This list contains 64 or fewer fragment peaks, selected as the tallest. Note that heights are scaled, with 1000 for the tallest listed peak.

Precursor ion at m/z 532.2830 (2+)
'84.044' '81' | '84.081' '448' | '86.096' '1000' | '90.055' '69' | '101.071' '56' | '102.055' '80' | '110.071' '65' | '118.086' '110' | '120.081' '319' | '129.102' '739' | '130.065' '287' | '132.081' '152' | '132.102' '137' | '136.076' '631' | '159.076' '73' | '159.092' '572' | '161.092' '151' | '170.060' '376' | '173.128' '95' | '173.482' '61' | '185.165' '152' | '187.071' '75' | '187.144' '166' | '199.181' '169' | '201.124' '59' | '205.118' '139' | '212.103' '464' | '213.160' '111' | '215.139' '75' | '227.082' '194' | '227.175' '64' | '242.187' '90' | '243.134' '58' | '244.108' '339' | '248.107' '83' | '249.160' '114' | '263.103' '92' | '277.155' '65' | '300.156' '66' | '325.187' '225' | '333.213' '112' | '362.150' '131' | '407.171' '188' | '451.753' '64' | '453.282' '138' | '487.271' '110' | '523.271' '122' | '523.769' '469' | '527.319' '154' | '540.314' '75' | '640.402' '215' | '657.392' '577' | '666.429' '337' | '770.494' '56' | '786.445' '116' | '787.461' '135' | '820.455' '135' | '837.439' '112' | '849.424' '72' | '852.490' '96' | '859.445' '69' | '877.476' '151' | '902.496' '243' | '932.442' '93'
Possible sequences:
1) WGYPNLKSV - 99%
Formula: C51H74N12O13 | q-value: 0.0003 | Protein: Large ribosomal subunit protein uL30 (RPL7, P18124) | Protein positions: 142-150 | Species: Homo sapiens | Order not shown by the fragments: P4-L6
Fragment annotation: 84.081 is K-NH3 immonium | 86.096 is L/I immonium | 118.086 is y1 | 136.076 is Y immonium | 159.092 is W immonium | 205.118 is y2 | 215.139 is y4-NH3^2 | 244.108 is b2 | 325.187 is internal PNL | 333.213 is y3 | 407.171 is b3 | 453.282 is internal PNLK | 523.271 is prec-H2O^2 | 523.769 is prec-NH3^2 | 540.314 is internal PNLKS | 657.392 is y6 | 820.455 is y7 | 859.445 is b7 | 877.476 is y8

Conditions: The biological source of the sample is Homo sapiens. The sample: run type: fraction series; strain: SK-N-MC expressing HLA-A*02:01; material: cells; health: Ewing sarcoma; treatment: interferon gamma; dose: 100 IU/mL; time: 24 h; extract: HLA class I peptides (bb7.2 immunoprecipitation); fraction: 2. A protease was not used on the sample before the peptides were measured. MS/MS on Orbitrap Fusion, fragmentation by HCD.